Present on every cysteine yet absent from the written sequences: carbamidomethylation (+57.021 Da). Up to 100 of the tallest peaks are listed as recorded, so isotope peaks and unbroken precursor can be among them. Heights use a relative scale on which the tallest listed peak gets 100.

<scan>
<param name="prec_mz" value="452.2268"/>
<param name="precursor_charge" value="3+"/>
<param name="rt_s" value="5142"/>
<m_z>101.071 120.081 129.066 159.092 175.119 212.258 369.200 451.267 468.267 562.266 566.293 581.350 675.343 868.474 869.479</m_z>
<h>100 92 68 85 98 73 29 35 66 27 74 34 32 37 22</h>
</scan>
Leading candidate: GADGWTWLVGHR
How sure: 0.99
Theoretical neutral mass: 1353.6578 Da
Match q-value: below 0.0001
Observed mass: 1353.659 Da
Ion assignments: 101.071 is a(2); 129.066 is b(2); 159.092 is imm W; 175.119 is y(1); 369.200 is y(3); 468.267 is y(4); 581.350 is y(5); 868.474 is y(7); 869.479 is y(7) iso1

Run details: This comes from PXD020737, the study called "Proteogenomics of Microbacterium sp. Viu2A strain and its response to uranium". The biological source of the sample is Microbacterium sp. Sample details: strain: Viu2A. The sample was digested using trypsin. The instrument in this experiment was Q Exactive HF.